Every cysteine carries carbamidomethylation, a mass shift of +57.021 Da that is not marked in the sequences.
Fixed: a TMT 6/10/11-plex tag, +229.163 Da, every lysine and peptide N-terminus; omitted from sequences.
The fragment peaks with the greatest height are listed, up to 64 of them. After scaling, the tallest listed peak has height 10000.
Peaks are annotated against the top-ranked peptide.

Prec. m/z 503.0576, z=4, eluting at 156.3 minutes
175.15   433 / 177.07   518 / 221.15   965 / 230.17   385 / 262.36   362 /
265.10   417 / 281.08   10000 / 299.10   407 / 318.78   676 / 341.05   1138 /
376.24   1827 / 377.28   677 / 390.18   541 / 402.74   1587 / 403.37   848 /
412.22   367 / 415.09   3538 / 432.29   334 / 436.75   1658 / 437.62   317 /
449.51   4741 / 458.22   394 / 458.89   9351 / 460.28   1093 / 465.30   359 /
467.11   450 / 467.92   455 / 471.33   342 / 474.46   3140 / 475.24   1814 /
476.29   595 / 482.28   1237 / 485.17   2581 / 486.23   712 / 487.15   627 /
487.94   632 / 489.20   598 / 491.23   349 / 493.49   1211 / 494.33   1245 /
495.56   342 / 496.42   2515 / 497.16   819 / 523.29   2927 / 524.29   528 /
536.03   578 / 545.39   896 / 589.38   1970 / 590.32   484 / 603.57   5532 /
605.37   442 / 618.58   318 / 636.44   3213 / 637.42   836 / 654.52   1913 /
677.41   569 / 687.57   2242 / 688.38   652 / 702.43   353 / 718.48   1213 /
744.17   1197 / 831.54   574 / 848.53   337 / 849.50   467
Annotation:
y1: 376.24
y2: 523.29
y3: 636.44
y6^2+: 471.33
y9^2+: 654.52
y9^3+: 436.75
y10^3+: 474.46
b2: 460.28
b3: 589.38
b4: 702.43
b8^2+: 603.57
b10^2+: 687.57
b10^3+: 458.89
b11^2+: 744.17
b11^3+: 496.42
b12^3+: 545.39
a2: 432.29
y5^2+ or b8^3+: 402.74
y2 iso1: 524.29
b3 iso1: 590.32
y3 iso1: 637.42
Assignment: MVELPLRHPALFK
Posterior probability: 99%
Next best: none
Chemical formula: C89[13C]8H159N21[15N]2O20S
Monoisotopic mass: 2008.2062 Da
Error: -2.4 ppm
Explained intensity: 49%
Bond coverage: 8 of 12
Protein match: Transitional endoplasmic reticulum ATPase (Vcp, P46462)
Taxon: Rattus norvegicus
Specificity: one end was not made by the enzyme
Residues the ladder does not order: M1-V2, P5-R7, P9-A10

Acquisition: Sample source (organism): Rattus norvegicus. Sample details: strain: Han Wistar (RjHan:WI); time: 12 weeks on diet; diet: CDAA and CSAA animals mixed in one TMT plex. Digestion enzyme: trypsin. Fragmentation: CID; instrument: Orbitrap Fusion Lumos. Fragment m/z values are accurate only to about 0.5.